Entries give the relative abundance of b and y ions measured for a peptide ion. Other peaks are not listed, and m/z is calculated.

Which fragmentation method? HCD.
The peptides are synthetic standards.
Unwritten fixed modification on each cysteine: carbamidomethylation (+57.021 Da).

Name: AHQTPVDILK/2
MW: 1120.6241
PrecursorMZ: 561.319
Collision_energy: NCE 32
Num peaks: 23
147.113 17 y1
209.103 100 b2
260.197 13 y2
268.135 1 b5++
317.669 1 b6++
337.162 24 b3
342.718 1 y6++
373.281 11 y3
375.182 4 b7++
431.725 1 b8++
438.210 11 b4
457.271 1 y8++
488.308 5 y4
525.801 27 y9++
587.376 1 y5
634.331 1 b6
684.429 19 y6
749.358 10 b7
785.477 18 y7
862.442 8 b8
913.535 18 y8
975.526 2 b9
1050.594 1 y9

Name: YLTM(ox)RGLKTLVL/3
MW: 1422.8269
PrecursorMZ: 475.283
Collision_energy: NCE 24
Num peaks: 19
132.102 29 y1
231.170 5 y2
277.155 17 b2
341.173 1 b5++
378.202 1 b3
450.305 1 y8++
490.273 1 b8++
523.823 3 y9++
525.238 1 b4
540.797 3 b9++
573.397 1 y5
574.347 100 y10++
597.339 20 b10++
630.889 30 y11++
646.873 26 b11++
681.339 1 b5
738.360 1 b6
851.444 5 b7
979.539 1 b8

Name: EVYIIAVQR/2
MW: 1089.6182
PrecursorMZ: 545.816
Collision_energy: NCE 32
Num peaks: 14
175.119 7 y1
229.118 23 b2
293.687 1 y5++
303.178 5 y2
392.182 13 b3
402.246 12 y3
431.761 1 y7++
473.283 55 y4
505.266 3 b4
586.367 100 y5
618.350 1 b5
699.451 38 y6
862.515 53 y7
961.583 1 y8

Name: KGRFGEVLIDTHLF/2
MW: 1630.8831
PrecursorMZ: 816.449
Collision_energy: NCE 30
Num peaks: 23
166.086 4 y1
279.170 7 y2
342.225 2 b3
416.229 18 y3
444.259 6 b8++
489.293 2 b4
500.801 4 b9++
517.277 24 y4
558.314 9 b10++
608.838 10 b11++
632.304 8 y5
675.357 8 b6
677.367 100 b12++
733.909 83 b13++
745.388 3 y6
752.401 2 y13++
774.426 7 b7
858.472 2 y7
887.510 11 b8
1000.594 16 b9
1115.621 54 b10
1216.668 21 b11
1353.727 3 b12

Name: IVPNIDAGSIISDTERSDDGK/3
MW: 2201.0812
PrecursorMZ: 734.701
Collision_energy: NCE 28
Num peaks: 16
147.113 7 y1
204.134 20 y2
213.160 20 b2
319.161 7 y3
555.239 2 y10++
611.781 8 y11++
711.839 3 y13++
740.350 22 y14++
775.868 23 y15++
833.382 48 y16++
889.924 40 y17++
907.412 3 y8
946.945 29 y18++
995.472 100 y19++
1109.471 9 y10
1222.555 7 y11

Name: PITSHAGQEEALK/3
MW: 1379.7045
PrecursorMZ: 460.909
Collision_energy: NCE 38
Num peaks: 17
147.113 100 y1
211.144 39 b2
260.197 33 y2
268.645 41 b5++
304.164 11 b6++
331.234 26 y3
359.193 8 y6++
396.704 16 b8++
460.277 13 y4
491.751 48 y9++
535.267 12 y10++
536.283 14 b5
585.791 18 y11++
589.319 10 y5
607.320 11 b6
774.399 55 y7
845.436 57 y8

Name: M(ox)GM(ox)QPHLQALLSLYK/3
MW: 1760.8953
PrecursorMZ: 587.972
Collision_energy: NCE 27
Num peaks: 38
147.113 26 y1
205.064 18 b2
310.176 29 y2
312.192 3 y5++
352.100 18 b3
357.639 16 b6++
368.734 3 y6++
404.252 1 y7++
414.181 7 b7++
423.260 5 y3
468.282 2 y8++
478.210 9 b8++
480.158 10 b4
510.292 26 y4
513.728 17 b9++
524.824 9 y9++
570.270 17 b10++
577.211 1 b5
593.353 28 y10++
623.376 29 y5
626.812 7 b11++
641.880 100 y11++
670.328 8 b12++
705.909 19 y12++
714.270 6 b6
726.871 1 b13++
736.460 15 y6
779.427 31 y13++
807.497 26 y7
807.937 55 y14++
827.354 1 b7
935.556 18 y8
1026.450 1 b9
1048.640 11 y9
1139.534 1 b10
1185.699 2 y10
1282.752 3 y11
1339.650 1 b12